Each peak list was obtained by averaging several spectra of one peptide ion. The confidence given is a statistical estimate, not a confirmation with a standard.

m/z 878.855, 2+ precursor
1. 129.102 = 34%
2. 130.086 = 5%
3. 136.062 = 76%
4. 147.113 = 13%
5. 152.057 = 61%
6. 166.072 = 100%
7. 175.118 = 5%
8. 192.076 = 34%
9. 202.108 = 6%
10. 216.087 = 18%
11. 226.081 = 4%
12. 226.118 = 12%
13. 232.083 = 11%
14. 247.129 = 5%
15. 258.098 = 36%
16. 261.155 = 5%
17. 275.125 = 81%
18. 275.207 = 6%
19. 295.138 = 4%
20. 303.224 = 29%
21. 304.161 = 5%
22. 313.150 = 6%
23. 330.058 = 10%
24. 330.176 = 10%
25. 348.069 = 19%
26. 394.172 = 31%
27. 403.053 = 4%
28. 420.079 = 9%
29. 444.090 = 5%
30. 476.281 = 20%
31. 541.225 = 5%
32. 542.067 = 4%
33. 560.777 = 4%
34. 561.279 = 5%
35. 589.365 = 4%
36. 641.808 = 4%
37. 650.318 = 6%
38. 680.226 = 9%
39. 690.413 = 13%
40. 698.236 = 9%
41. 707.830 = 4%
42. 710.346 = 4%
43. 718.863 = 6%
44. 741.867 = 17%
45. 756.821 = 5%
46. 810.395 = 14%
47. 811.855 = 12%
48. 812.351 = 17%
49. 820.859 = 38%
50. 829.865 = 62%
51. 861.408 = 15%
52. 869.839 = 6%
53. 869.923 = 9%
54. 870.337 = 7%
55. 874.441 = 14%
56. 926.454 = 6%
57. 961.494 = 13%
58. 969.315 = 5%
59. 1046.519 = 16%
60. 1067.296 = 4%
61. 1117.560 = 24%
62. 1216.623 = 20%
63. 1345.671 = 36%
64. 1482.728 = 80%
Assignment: (ac)-SDDNSHSS(ph)DTISNKK
Probability correct: 0.75
Alternatives: (ac)-SDDNSHS(ph)SDTISNKK (prob. 0.20)
The peaks do not settle the modification site.
Organism: Escherichia coli
Peaks accounted for (first sequence): 147.113 y1, 275.207 y2, 476.281 y4, 589.365 y5, 690.413 y6, 756.821 y13++, 698.236 b6, 1067.296 b9, 129.102 y1-H2O, 130.086 y1-NH3, 961.494 y9-H3PO4, 650.318 y12-H3PO4++, 707.830 y13-H3PO4++, 680.226 b6-H2O, 969.315 b9-H3PO4, 829.865 precursor-H3PO4++, 869.839 precursor-H2O++, 870.337 precursor-NH3++

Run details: The analysed material came from Escherichia coli. Tandem mass spectra were obtained by HCD.